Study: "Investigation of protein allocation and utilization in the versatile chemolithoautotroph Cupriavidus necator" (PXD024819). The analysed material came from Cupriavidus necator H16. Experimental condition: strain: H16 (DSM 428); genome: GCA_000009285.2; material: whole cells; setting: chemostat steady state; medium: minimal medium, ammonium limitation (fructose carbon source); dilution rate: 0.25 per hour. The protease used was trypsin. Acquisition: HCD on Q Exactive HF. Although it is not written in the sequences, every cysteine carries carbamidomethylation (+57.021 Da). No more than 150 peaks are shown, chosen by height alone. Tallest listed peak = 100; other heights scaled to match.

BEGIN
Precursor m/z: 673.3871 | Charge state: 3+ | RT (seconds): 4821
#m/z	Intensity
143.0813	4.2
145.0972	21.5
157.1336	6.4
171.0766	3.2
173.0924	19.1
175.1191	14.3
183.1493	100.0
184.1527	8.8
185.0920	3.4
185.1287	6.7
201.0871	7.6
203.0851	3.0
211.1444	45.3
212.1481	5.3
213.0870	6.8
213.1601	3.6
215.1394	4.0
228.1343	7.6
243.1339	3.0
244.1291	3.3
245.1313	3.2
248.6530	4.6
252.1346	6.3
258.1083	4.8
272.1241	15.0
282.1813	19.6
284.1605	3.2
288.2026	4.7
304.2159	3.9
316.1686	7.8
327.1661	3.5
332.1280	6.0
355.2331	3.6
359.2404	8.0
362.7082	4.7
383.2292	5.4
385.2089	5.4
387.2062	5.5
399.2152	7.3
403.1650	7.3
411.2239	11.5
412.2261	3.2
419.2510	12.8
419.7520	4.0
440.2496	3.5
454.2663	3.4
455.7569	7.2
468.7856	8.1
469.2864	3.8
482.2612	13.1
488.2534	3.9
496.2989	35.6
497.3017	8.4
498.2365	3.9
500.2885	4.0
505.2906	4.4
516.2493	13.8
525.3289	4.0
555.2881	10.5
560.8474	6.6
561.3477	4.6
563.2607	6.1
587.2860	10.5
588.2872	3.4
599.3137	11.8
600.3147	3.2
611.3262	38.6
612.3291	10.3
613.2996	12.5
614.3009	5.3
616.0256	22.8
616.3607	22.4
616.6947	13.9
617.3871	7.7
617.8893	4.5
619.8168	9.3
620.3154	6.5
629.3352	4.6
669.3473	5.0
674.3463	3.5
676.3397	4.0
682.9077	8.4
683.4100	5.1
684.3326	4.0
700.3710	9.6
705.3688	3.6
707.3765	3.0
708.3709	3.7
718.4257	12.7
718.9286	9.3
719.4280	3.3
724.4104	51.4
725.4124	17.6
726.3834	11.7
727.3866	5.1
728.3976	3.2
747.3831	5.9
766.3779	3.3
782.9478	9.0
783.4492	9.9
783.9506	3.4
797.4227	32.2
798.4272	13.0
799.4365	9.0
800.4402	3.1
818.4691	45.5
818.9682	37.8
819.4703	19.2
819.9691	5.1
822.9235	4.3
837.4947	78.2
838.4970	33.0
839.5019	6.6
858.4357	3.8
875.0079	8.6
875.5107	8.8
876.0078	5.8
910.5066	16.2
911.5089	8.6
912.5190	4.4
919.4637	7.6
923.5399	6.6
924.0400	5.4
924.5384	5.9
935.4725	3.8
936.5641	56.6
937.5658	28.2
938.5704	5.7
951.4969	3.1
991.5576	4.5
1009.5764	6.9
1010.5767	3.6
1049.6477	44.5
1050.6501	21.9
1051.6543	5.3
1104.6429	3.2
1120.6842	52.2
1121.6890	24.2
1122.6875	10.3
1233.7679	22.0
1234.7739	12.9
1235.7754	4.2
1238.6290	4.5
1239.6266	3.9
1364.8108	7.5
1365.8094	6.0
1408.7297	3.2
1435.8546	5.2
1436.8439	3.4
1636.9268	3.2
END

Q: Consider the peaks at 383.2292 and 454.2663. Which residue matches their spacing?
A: The peaks are 71.0371 apart, matching alanine (A) with residue mass 71.0371.

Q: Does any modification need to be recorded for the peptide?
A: No.

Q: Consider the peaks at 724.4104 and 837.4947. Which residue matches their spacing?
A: The separation is 113.0843, consistent with leucine or isoleucine (L/I) at residue mass 113.0841.

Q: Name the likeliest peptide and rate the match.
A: ATPIAEAMLALVLIDHALR
Est. probability: 99%

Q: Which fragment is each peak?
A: 175.1191 (y1) | 288.2026 (y2) | 359.2404 (y3) | 496.2989 (y4) | 248.6530 (y4^2) | 611.3262 (y5) | 724.4104 (y6) | 362.7082 (y6^2) | 837.4947 (y7) | 419.2510 (y7^2) | 936.5641 (y8) | 468.7856 (y8^2) | 1049.6477 (y9) | 525.3289 (y9^2) | 1120.6842 (y10) | 560.8474 (y10^2) | 1233.7679 (y11) | 617.3871 (y11^2) | 1364.8108 (y12) | 682.9077 (y12^2) | 1435.8546 (y13) | 718.4257 (y13^2) | 782.9478 (y14^2) | 818.4691 (y15^2) | 875.0079 (y16^2) | 923.5399 (y17^2) | 616.0256 (y17^3) | 173.0924 (b2) | 383.2292 (b4) | 454.2663 (b5) | 252.1346 (b3-H2O) | 951.4969 (b10-H2O) | 145.0972 (a2) | 355.2331 (a4) | 1009.5764 (parent^2) | 157.1336 (internal IA-CO) | 183.1493 (internal PI-CO) | 185.1287 (internal IA) | 201.0871 (internal AE) | 203.0851 (internal AM) | 211.1444 (internal PI) | 213.1601 (internal LV) | 245.1313 (internal ML) | 272.1241 (internal AEA) | 282.1813 (internal PIA) | 316.1686 (internal AML) | 332.1280 (internal EAM) | 385.2089 (internal IAEA) | 387.2062 (internal AMLA) | 403.1650 (internal AEAM) | 411.2239 (internal PIAE) | 482.2612 (internal PIAEA) | 613.2996 (internal PIAEAM) | 184.1527 (internal PI-CO+i) | 212.1481 (internal PI+i) | 412.2261 (internal PIAE+i) | 419.7520 (y7^2+i) | 469.2864 (y8^2+i) | 497.3017 (y4+i) | 561.3477 (y10^2+i) | 612.3291 (y5+i) | 614.3009 (internal PIAEAM+i) | 616.3607 (y17^3+i) | 616.6947 (y17^3+2i) | 617.8893 (y11^2+i) | 683.4100 (y12^2+i) | 718.9286 (y13^2+i) | 719.4280 (y13^2+2i) | 725.4124 (y6+i) | 783.4492 (y14^2+i) | 783.9506 (y14^2+2i) | 818.9682 (y15^2+i) | 819.4703 (y15^2+2i) | 819.9691 (y15^2+3i) | 838.4970 (y7+i) | 839.5019 (y7+2i) | 875.5107 (y16^2+i) | 876.0078 (y16^2+2i) | 924.0400 (y17^2+i) | 924.5384 (y17^2+2i) | 937.5658 (y8+i) | 938.5704 (y8+2i) | 1050.6501 (y9+i) | 1051.6543 (y9+2i) | 1121.6890 (y10+i) | 1122.6875 (y10+2i) | 1234.7739 (y11+i) | 1235.7754 (y11+2i) | 1365.8094 (y12+i)